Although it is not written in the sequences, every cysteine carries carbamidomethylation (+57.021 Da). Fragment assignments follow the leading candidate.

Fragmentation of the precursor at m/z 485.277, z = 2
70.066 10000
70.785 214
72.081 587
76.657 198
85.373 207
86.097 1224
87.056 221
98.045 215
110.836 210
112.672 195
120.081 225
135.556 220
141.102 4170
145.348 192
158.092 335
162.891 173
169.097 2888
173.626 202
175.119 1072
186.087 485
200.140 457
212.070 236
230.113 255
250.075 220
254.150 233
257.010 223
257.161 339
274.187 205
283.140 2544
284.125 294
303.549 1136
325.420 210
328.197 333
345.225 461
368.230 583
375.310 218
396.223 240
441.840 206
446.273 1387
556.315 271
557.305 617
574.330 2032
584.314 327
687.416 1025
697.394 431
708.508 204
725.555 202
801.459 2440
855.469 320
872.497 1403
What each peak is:
  175.119 y1
  274.187 y2
  345.225 y3
  446.273 y4
  574.330 y5
  687.416 y6
  801.459 y7
  872.497 y8
  169.097 b2
  283.140 b3
  396.223 b4
  158.092 y1-NH3
  257.161 y2-NH3
  328.197 y3-NH3
  556.315 y5-H2O
  557.305 y5-NH3
  855.469 y8-NH3
  141.102 a2
  368.230 a4
  186.087 AN internal
  230.113 QT internal
  70.066 immonium P
  72.081 immonium V
  86.097 immonium L/I
  87.056 immonium N
Best candidate: PANIQTAVR - almost certain, 99%
Molecular formula: C41H72N14O13; Calculated monoisotopic mass: 968.5403 Da; Matched intensity: 84%; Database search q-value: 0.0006; Protein: Superoxide dismutase [Mn/Fe] 1 (sodA, P0A0J1); Observed mass: 968.539 Da; Peptide ends: one end was not made by the enzyme; Residues whose order the peaks leave open: none

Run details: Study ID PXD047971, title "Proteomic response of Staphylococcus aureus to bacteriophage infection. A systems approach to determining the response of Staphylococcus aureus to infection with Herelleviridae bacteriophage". Sample from Staphylococcus aureus. Cells were lysed with lysostaphin and deoxycholate, reduced with TCEP, alkylated with chloroacetamide, precipitated with chloroform-methanol, digested with trypsin and desalted on C18. Analysis was by nanoLC reversed-phase C18 on a Q Exactive HF-X with nano-ESI. Sample details: strain: SA191REV (sequence type 239); material: cells; medium: LB. The enzyme used for digestion was trypsin.